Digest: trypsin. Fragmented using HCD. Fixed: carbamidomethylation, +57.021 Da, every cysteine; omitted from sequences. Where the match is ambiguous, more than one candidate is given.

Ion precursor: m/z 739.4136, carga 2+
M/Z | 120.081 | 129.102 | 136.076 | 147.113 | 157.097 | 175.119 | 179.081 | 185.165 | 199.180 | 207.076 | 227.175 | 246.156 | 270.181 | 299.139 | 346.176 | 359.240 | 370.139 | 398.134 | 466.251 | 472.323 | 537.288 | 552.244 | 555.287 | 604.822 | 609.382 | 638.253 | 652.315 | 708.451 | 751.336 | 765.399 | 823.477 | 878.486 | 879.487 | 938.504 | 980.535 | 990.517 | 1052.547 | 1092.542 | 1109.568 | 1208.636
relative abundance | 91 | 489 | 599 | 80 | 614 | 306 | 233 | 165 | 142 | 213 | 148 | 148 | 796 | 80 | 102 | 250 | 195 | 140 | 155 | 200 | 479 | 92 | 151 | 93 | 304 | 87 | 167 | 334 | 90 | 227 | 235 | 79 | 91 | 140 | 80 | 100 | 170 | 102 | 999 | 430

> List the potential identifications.
- (carb)-LLVGNDDVHIIAR: firm, 99%

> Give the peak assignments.
175.119: y1, 246.156: y2, 359.240: y3, 472.323: y4, 609.382: y5, 708.451: y6, 823.477: y7, 938.504: y8, 1052.547: y9, 1109.568: y10, 555.287: y10^2, 1208.636: y11, 604.822: y11^2, 157.097: b1, 270.181: b2, 1092.542: y10-17, 129.102: a1, 199.180: int II-28, 227.175: int II

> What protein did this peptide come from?
E3 ubiquitin-protein ligase HUWE1 (HUWE1, Q7Z6Z7), residues 2606 to 2618.

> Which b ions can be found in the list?
b1 and b2.

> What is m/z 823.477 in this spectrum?
Assignment for m/z 823.477: y7, i.e. the last 7 residues (DVHIIAR), charge 1+.

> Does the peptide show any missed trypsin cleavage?
None present.